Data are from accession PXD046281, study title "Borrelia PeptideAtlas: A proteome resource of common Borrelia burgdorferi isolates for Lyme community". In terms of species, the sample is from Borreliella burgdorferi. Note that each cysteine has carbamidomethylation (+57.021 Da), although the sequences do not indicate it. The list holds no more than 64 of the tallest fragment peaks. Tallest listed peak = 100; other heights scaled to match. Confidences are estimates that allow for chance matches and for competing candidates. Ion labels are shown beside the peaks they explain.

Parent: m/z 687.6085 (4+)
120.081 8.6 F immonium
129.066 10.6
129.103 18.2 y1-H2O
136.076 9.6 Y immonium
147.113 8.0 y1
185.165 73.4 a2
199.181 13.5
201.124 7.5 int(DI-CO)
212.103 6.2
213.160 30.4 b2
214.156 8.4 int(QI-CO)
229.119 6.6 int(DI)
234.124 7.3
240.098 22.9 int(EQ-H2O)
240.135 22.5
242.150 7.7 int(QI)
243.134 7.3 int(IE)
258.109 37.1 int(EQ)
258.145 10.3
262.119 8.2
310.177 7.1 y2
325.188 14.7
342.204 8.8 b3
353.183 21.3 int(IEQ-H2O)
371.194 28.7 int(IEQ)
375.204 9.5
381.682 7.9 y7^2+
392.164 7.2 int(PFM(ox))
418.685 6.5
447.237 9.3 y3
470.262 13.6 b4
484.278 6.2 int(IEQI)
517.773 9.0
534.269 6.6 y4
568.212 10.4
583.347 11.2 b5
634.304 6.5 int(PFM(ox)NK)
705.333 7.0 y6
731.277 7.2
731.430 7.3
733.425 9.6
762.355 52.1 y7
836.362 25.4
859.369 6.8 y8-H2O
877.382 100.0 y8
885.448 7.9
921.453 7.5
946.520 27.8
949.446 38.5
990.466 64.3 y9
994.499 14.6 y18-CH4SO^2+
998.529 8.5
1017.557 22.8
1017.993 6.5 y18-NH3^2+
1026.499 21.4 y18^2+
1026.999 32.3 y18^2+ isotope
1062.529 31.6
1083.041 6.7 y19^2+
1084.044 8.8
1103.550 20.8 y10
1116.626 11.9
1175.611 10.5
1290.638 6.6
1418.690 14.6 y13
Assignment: VIEQILPFM(ox)NKSDIIIDGGNSHYK
Chance of being right: 0.99
Elemental formula: C123H195N31O38S; Matched intensity: 67%; Neutral mass: 2746.405 Da; Stretches of unproven order: V1-I2, P7-K11, S12-I14, G19-N20